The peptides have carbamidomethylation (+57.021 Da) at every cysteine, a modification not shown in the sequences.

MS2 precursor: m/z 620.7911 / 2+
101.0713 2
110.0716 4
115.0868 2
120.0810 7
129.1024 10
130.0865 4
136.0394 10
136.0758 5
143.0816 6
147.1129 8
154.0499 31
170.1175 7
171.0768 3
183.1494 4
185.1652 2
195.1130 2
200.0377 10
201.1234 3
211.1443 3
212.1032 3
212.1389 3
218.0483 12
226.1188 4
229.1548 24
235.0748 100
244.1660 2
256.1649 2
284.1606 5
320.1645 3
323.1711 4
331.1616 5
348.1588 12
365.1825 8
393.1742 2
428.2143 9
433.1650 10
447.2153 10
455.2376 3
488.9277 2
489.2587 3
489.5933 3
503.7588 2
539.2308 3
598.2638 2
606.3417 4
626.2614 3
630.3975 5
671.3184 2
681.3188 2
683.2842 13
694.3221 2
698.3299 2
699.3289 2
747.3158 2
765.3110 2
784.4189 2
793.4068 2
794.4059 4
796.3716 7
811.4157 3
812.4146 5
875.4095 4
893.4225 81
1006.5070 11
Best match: SM(ox)IPLGSCTMK (high)
Modifications: oxidation on M2; Elemental formula: C50H89N13O17S3; Precursor mass error: +1.2 ppm; Bond coverage: 7 of 10; Source protein: Glycine dehydrogenase (decarboxylating), mitochondrial (GLDC, P23378); Residues: 551-561; Observed mass: 1239.568 Da
Peak annotations:
- y(1) +K, 147.1129
- y(4) +CTM, 539.2308
- y(5) +S, 626.2614
- y(6) +G, 683.2842
- y(7) +L, 796.3716
- y(8) +P, 893.4225
- y(8)²⁺, 447.2153
- y(9) +I, 1006.5070
- y(9)²⁺, 503.7588
- b(2) +SM(ox), 235.0748
- b(3) +I, 348.1588
- y(1)-H2O, 129.1024
- y(1)-NH3, 130.0865
- y(8)-H2O, 875.4095
- b(2)-CH4SO, 171.0768
- b(3)-CH4SO, 284.1606
- a(3), 320.1645
- IP-CO internal, 183.1494
- IP internal, 211.1443

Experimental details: The specimen is from Homo sapiens. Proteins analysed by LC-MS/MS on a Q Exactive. Experimental condition: method: Q Exactive, LC-MS/MS. The experiment used HCD for fragmentation.